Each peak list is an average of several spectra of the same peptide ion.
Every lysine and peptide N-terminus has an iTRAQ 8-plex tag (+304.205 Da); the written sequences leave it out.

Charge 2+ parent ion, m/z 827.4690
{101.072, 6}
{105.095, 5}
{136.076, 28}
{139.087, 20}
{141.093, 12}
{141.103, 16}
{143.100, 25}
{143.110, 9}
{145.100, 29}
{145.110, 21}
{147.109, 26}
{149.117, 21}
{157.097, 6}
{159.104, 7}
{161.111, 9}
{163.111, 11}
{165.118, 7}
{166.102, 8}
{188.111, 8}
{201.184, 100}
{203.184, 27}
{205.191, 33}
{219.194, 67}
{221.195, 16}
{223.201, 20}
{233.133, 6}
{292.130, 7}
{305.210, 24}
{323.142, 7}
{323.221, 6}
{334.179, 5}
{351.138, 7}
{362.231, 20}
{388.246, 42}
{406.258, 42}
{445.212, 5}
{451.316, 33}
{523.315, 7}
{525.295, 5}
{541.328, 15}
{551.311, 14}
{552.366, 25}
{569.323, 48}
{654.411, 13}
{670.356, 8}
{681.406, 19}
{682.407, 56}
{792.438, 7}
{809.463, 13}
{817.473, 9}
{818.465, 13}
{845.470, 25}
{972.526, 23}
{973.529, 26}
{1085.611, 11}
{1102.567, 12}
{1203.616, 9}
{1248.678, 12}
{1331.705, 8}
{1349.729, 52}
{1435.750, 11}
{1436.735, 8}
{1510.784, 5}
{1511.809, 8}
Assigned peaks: 451.32 [y1], 552.37 [y2], 681.41 [y3], 809.46 [y4], 972.53 [y5], 1085.61 [y6], 1248.68 [y7], 406.26 [b1], 569.32 [b2], 682.41 [b3], 845.47 [b4], 973.53 [b5], 1102.57 [b6], 1203.62 [b7], 792.44 [y4-NH3], 551.31 [b2-H2O], 541.33 [a2], 654.41 [a3], 817.47 [a4], 818.47 [parent-H2O(2+)], 101.07 [imm. Q], 136.08 [imm. Y], 305.21 [whole tag]
Hits:
  TYLYQETK (99%)
Molecular formula: C62[13C]14H120N16[15N]2O22; Matched intensity: 40%; Cleavages seen: 7 of 7

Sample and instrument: Organism of origin: Escherichia coli. These are HCD spectra.